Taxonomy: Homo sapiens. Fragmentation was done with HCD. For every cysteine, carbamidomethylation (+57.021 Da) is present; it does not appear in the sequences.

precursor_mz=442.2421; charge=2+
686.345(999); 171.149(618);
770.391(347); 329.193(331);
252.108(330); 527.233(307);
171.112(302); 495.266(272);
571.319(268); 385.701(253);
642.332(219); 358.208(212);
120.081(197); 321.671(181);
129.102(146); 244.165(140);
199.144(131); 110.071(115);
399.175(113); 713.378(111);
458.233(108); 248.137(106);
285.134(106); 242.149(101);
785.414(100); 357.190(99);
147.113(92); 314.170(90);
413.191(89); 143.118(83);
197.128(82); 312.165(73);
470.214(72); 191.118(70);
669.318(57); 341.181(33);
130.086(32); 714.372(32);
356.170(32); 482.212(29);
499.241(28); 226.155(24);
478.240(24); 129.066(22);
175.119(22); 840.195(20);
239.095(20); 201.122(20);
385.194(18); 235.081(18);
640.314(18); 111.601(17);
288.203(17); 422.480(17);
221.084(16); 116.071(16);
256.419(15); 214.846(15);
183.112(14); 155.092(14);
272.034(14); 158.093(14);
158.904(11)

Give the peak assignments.
147.113: y1; 244.165: y2; 358.208: y3; 495.266: y4; 248.137: y4^2; 642.332: y5; 321.671: y5^2; 713.378: y6; 357.190: y6^2; 770.391: y7; 385.701: y7^2; 171.112: b2; 242.149: b3; 640.314: b6; 129.102: y1-H2O; 130.086: y1-NH3; 226.155: y2-H2O; 341.181: y3-NH3; 478.240: y4-NH3; 143.118: a2; 356.170: internal AFH; 399.175: internal FHN; 413.191: internal GAFH; 470.214: internal AFHN; 110.071: imm. H; 120.081: imm. F

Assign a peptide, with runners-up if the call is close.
{"LGAFHNPK": 0.99}

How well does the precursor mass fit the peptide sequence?
The expected m/z is 442.2429, making the error -1.7 ppm.